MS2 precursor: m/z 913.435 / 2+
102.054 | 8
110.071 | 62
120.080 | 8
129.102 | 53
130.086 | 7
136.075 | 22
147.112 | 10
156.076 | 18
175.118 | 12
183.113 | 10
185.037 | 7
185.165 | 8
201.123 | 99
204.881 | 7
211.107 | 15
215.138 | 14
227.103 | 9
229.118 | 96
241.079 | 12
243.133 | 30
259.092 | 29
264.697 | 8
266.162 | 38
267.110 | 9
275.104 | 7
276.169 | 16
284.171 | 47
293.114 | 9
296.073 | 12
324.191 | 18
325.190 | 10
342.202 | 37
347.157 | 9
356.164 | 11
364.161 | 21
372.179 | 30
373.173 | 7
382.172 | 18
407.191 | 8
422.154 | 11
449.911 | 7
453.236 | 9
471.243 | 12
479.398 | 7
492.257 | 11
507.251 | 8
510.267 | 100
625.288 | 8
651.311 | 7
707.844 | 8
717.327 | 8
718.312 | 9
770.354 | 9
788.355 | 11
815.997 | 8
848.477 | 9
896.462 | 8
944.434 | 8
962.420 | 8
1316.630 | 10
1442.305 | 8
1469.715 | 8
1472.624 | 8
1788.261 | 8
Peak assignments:
m/z 102.054: a1
m/z 110.071: imm H
m/z 120.080: imm F
m/z 129.102: y1-H2O
m/z 130.086: y1-NH3
m/z 136.075: imm Y
m/z 147.112: y1
m/z 201.123: a2
m/z 211.107: b2-H2O
m/z 215.138: internal-LE-CO
m/z 227.103: internal-PE
m/z 229.118: b2
m/z 241.079: internal-EE-H2O
m/z 243.133: internal-LE
m/z 259.092: internal-EE
m/z 266.162: y2-H2O
m/z 267.110: internal-EH
m/z 275.104: internal-EY-H2O
m/z 276.169: internal-FK
m/z 284.171: y2
m/z 293.114: internal-EY
m/z 324.191: b3-H2O
m/z 342.202: b3
m/z 364.161: internal-PEH
m/z 372.179: internal-LEE
m/z 407.191: internal-KYD
m/z 422.154: internal-EEY
m/z 453.236: b4-H2O
m/z 471.243: b4
m/z 492.257: y4-H2O
m/z 510.267: y4
m/z 625.288: y5
m/z 770.354: y6-H2O
m/z 788.355: y6
Best hit: EVLEEYFKYDPEHK
ID confidence: secure, 99%
Modifications: none; Chemical formula: C85H120N18O27; Calculated monoisotopic mass: 1824.8570 Da; Intensity explained: 76%; Neutral mass: 1824.855 Da; Order not shown by the fragments: E1-V2, E5-K8, P11-E12

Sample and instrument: Sample conditions: run type: standard. The data were collected using HCD fragmentation. Origin: chemical peptide synthesis.